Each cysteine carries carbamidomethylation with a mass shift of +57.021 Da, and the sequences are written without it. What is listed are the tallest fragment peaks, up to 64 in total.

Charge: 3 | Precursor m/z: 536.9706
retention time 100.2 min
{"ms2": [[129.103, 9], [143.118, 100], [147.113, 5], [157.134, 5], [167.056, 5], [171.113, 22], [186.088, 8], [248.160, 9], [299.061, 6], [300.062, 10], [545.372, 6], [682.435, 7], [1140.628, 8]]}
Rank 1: GLGGALTDELHALLTK
Certainty: fairly confident
Modified residues: none
Molecular formula: C71H121N19O23
Theoretical neutral mass: 1607.8883 Da
Mass error: +1.1 ppm
Explained intensity: 87%
Precursor neutral mass: 1607.890 Da
Order not shown by the fragments: G1-L2, G3-L6, T7-L10, A12-L14
Fragment matches: 147.11 = y1, 248.16 = y2, 545.37 = y5, 682.44 = y6, 1140.63 = y10, 171.11 = b2, 129.10 = y1-H2O, 143.12 = a2, 186.09 = GGA internal

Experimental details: Sample source (organism): Microbacterium sp. The study examines the proteome of Microbacterium sp. HG3 exposed to 10 µM uranyl nitrate compared with unexposed control cultures. Samples were taken 30 min, 4 h and 24 h after exposure, and spectra were searched against a protein database derived from the strain's complete genome. Digested with trypsin. Tandem mass spectra were obtained on Q Exactive HF.